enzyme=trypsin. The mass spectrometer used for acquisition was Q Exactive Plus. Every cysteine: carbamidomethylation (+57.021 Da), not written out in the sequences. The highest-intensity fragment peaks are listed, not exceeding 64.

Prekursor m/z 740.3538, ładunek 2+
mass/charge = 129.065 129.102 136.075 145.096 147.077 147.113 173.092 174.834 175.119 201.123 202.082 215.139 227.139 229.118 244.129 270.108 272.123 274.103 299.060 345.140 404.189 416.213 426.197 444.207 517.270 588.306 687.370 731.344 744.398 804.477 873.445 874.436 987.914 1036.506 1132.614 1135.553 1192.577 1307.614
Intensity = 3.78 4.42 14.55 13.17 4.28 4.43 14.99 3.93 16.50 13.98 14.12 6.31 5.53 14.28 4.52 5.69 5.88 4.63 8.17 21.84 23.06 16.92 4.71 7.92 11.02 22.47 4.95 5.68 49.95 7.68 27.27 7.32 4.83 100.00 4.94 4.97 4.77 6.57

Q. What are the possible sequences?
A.
#1 ATDGVYEGVAIGGDR 0.90

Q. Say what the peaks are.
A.
1036.506 → y10
744.398 → y8
873.445 → y9
404.189 → y4
588.306 → y6
345.140 → b4
416.213 → a5
175.119 → y1
173.092 → b2
136.075 → immonium Y
145.096 → a2
517.270 → y5
444.207 → b5
1307.614 → y13
272.123 → DGV internal
270.108 → b3-H2O
731.344 → p-H2O(2+)
1135.553 → y11
687.370 → y7
1192.577 → y12
426.197 → b5-H2O
274.103 → TDG internal

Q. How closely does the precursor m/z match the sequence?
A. The error is -4.8 ppm, given a calculated m/z of 740.3573.